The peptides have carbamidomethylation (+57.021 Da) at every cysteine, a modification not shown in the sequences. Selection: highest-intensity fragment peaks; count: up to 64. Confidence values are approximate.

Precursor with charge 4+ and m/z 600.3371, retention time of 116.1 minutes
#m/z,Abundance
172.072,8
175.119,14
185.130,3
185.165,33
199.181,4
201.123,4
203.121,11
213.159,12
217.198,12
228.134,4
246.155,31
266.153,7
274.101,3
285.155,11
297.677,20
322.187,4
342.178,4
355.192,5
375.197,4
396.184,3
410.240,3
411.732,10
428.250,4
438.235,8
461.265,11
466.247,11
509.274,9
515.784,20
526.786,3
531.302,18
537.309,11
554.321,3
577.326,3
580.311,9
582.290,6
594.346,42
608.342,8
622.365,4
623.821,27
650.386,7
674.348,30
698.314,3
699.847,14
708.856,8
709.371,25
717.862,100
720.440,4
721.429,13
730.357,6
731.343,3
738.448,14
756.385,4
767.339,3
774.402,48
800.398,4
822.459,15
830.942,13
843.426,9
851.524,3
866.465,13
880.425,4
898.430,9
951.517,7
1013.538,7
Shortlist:
  VLNGLGIAIISTSEGLLTDREAR	very strong, 99%
Formula: C103H180N30O35
Monoisotopic mass: 2397.3227 Da
Intensity explained: 65%
Bond coverage: 15 of 22
Protein match: Small ribosomal subunit protein uS8 (rpsH, Q8DS27)
Organism: Streptococcus mutans
Measured neutral mass: 2397.319 Da
Order not shown by the fragments: V1-L2, N3-L5, G15-D19
Labelled peaks: 172.072 int NG; 175.119 y1; 185.165 a2; 201.123 int IS; 213.159 b2; 228.134 int LN; 246.155 y2; 266.153 y4++; 274.101 int SEG; 285.155 int LNG; 342.178 int NGLG; 375.197 y3; 515.784 y9++; 531.302 y4; 537.309 b6-NH3; 554.321 b6; 580.311 y10++; 623.821 y11++; 650.386 b7-NH3; 674.348 y12++; 708.856 y13-H2O++; 717.862 y13++; 720.440 b8-H2O; 721.429 b8-NH3; 738.448 b8; 774.402 y14++; 830.942 y15++; 843.426 y7-NH3; 851.524 b9; 866.465 y16++; 951.517 y18++; 1013.538 y9-NH3
Probably mixed in: ALHDNFSIKEGLMTTIHAYTGDQMVLDGPHRK, 6+, precursor 600.13. Ions: 185.130 b2; 322.187 b3; 594.346 y5; 709.371 y6; 822.459 y7

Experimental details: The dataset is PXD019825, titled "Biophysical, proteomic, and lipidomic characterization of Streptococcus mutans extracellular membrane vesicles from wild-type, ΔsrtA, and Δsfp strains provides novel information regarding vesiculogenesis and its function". Species of origin: Streptococcus mutans serotype C. Sample details: material: cytoplasmic membrane; medium: Terleckyj defined medium; genotype: sfp deletion. The protease used was trypsin. Mass spectrometer used: Q Exactive HF.